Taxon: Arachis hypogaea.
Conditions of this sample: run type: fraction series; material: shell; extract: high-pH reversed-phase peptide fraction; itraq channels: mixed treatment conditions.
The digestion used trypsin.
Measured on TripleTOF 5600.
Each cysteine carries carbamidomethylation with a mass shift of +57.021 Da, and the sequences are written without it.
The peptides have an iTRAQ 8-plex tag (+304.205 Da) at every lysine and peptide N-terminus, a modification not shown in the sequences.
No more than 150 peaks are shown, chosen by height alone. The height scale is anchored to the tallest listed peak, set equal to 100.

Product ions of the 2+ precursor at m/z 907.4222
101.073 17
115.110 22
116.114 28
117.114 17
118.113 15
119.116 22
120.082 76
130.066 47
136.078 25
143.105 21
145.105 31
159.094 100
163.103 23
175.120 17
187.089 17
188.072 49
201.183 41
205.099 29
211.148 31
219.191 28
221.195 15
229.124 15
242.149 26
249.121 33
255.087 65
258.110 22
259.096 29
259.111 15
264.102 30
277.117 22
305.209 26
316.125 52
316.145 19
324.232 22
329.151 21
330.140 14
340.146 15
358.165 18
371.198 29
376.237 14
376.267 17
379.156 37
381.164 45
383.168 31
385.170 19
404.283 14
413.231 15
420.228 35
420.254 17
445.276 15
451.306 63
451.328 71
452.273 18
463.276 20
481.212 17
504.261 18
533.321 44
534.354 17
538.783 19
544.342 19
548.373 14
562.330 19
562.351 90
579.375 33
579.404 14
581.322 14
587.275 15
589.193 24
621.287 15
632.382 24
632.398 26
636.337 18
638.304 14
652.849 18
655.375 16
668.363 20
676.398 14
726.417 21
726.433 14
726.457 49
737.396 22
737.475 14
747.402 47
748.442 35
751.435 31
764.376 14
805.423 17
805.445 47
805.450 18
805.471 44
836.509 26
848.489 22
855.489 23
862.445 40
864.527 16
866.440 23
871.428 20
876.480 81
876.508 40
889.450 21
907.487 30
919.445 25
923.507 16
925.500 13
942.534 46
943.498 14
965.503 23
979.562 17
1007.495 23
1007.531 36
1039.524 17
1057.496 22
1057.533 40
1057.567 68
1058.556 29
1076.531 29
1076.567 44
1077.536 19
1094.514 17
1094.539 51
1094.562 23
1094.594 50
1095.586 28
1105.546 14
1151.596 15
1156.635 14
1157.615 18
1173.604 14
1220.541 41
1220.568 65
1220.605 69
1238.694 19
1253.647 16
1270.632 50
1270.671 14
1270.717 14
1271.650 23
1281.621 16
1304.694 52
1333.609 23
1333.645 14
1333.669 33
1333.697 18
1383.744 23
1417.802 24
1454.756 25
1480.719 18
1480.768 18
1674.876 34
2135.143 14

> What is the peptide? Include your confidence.
DLVDDGWDIFEW (99%)

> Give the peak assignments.
y1	205.099
y3	481.212
b1	420.228
b2	533.321
b3	632.398
b4	747.402
b5	862.445
b6	919.445
b7	1105.546
b8	1220.568
b9	1333.669
b10	1480.719
y1-H2O	187.089
y2-H2O	316.125
a7	1077.536
W immonium	159.094
tag ion	305.209
tag reporter	115.110
tag reporter	116.114
tag reporter	117.114
tag reporter	118.113
tag reporter	119.116

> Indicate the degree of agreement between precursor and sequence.
The expected m/z is 907.4329, making the error -11.8 ppm.

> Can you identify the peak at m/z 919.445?
mz=919.445; ion=b6; description=the first 6 residues (DLVDDG), charge 1+